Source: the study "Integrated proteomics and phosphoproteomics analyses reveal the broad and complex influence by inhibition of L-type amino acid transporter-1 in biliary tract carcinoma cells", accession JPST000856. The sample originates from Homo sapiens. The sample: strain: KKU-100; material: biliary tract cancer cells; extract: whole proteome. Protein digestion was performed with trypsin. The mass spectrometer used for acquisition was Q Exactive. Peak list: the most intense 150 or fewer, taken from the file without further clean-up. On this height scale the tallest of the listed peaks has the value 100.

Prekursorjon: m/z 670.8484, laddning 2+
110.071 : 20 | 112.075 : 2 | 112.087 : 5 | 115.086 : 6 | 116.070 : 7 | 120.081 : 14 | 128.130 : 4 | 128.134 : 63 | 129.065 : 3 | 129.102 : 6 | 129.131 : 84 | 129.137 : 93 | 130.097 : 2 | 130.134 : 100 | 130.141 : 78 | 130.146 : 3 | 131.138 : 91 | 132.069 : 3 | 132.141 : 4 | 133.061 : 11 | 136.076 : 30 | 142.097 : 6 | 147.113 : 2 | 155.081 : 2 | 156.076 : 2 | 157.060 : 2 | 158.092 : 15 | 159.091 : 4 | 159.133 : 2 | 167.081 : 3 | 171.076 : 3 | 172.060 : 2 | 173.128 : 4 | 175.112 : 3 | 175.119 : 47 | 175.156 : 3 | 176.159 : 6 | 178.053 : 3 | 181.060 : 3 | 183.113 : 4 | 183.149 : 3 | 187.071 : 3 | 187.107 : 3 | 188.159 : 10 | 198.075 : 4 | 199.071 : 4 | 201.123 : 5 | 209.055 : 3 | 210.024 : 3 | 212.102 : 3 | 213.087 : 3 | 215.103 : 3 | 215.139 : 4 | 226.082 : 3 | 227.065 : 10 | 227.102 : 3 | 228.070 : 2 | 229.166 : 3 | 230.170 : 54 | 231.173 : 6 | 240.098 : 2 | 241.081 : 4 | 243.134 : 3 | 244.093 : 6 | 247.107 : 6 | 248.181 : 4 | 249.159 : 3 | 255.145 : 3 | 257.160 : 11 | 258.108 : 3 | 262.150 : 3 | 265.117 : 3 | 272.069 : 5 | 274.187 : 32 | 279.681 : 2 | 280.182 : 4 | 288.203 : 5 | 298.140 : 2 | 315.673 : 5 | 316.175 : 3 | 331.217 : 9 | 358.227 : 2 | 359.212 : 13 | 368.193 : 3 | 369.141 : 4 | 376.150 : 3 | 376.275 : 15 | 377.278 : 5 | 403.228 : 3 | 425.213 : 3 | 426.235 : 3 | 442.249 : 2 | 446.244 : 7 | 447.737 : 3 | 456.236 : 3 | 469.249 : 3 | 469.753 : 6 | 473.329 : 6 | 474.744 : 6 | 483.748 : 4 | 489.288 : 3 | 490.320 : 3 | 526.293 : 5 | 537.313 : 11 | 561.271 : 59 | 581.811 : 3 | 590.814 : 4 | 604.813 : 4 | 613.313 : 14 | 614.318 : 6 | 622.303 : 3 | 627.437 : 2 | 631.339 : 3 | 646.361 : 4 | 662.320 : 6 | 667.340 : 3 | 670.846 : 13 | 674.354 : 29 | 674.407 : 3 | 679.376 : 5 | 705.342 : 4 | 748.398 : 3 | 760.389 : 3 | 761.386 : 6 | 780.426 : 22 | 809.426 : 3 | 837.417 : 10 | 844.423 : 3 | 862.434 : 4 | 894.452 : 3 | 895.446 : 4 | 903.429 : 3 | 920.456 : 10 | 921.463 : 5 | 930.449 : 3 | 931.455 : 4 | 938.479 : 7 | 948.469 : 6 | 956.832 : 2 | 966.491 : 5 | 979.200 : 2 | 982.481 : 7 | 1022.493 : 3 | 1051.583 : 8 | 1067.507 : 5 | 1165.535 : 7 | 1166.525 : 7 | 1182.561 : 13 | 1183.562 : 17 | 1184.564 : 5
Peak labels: immonium R-NH3 at 112.087; tag reporter at 128.130; tag reporter at 128.134; tag reporter at 129.131; tag reporter at 129.137; tag reporter at 130.134; tag reporter at 130.141; tag reporter at 130.146; tag reporter at 131.138; tag reporter M+1 at 132.141; immonium Y at 136.076; y1-NH3 at 158.092; y1 at 175.119; intact tag at 230.170; intact tag M+1 at 231.173; y2-NH3 at 257.160; y2 at 274.187; a1 at 331.217; b1 at 359.212; y3 at 403.228; b2 at 446.244; b3 at 561.271; a4 at 646.361; y5 at 667.340; precursor 2+ at 670.846; b4 at 674.354; y6 at 780.426; a5 at 809.426; b5 at 837.417; y7 at 895.446; b6-H2O at 920.456; b6-H2O M+1 at 921.463; y8 at 982.481; b7 at 1067.507
Proposed peptide: (+229.16)-ESDIYTEVR
ID confidence: 99%
Other contenders: -
Molecular formula: C55[13C]4H94N13[15N]O21 | Precursor error: -0.0 ppm | Bonds covered: 8 of 8 | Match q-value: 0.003 | From protein: Cytoskeleton-associated protein 4 (CKAP4, Q07065) | Position in protein: 318-326 | Neutral mass: 1339.682 Da | Cleavage: one end was not made by the enzyme | Residues whose order the peaks leave open: none